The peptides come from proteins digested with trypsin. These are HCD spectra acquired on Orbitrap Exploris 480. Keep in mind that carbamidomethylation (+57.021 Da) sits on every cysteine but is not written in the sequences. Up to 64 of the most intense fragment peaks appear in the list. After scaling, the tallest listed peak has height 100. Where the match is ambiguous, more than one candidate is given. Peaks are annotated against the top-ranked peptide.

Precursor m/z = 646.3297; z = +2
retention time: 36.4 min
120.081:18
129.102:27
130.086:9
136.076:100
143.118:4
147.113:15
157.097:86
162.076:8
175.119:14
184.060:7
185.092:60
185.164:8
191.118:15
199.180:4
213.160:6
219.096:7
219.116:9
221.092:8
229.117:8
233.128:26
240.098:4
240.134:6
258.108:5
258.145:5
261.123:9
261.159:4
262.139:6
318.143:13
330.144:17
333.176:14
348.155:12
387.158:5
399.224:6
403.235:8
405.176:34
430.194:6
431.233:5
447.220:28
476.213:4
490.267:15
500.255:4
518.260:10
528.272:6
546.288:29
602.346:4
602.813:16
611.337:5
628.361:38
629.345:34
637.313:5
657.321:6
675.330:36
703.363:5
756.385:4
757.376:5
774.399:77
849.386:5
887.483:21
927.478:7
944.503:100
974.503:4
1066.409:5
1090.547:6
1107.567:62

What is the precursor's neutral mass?
By the relation M = (m/z − 1.00728) × 2, M is 1290.645 Da.

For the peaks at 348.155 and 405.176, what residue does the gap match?
The spacing of 57.021 matches glycine (G), whose residue mass is 57.021.

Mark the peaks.
136.08,immonium Y
944.50,y9
157.10,a2
774.40,y7
1107.57,y10
185.09,b2
675.33,y6
405.18,b4
546.29,y5
447.22,y4
129.10,y1-H2O
233.13,internal-PY-CO
887.48,y8
330.14,b3-H2O
602.81,y11²⁺
147.11,y1
490.27,a5
333.18,y3
318.14,internal-PYG
348.16,b3
518.26,b5
261.12,internal-PY
130.09,y1-NH3
229.12,internal-VE
221.09,internal-YG
185.16,internal-IV-CO
927.48,y9-NH3
657.32,y6-H2O
430.19,y4-NH3
213.16,internal-IV
528.27,y5-H2O
399.22,internal-GIVE
1090.55,y10-NH3
757.38,y7-NH3
258.15,y2-H2O
756.39,y7-H2O
500.26,b5-H2O

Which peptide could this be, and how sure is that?
SPYGIVEVNGEK
Confidence in the match: almost certain, 99%

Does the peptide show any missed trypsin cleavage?
It has none.

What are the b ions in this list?
b2, b3, b4 and b5.

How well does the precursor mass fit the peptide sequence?
Calculation gives m/z 646.3301, hence an error of -0.6 ppm.